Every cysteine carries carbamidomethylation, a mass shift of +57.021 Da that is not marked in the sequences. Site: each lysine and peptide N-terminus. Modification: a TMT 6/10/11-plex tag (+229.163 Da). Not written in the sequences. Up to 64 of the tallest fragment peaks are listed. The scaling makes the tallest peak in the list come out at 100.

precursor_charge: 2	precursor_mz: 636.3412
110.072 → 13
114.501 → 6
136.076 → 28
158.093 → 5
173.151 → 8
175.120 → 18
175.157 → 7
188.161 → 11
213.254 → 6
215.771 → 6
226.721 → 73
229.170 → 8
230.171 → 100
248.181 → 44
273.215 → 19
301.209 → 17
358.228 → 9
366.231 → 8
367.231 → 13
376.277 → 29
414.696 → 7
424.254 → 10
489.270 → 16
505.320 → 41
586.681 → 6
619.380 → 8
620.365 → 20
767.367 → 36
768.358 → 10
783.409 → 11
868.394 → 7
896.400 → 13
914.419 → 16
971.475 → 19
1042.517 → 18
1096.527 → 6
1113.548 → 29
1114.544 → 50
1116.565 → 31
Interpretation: AGMYDEK [90%]
PTMs: only the fixed ones
Molecular formula: C50[13C]8H92N10[15N]2O17S
Monoisotopic mass: 1270.6633 Da
Precursor mass error: +3.6 ppm
Explained intensity: 45%
Bond coverage: 5 of 6
Measured neutral mass: 1270.668 Da
Assignments: y1+ 376.28; y2+ 505.32; y4+ 783.41; y6+ 971.48; b1+ 301.21; b2+ 358.23; b3+ 489.27; b5+ 767.37; b6+ 896.40; a1+ 273.22; immonium Y 136.08; cleaved tag 230.17; b5+ isotope 768.36

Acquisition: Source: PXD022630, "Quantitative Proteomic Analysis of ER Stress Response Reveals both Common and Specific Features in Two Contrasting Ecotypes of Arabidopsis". Sample origin: Arabidopsis thaliana. Experimental condition: material: whole seedlings. Proteins were digested with trypsin. Measured on Q Exactive (HCD).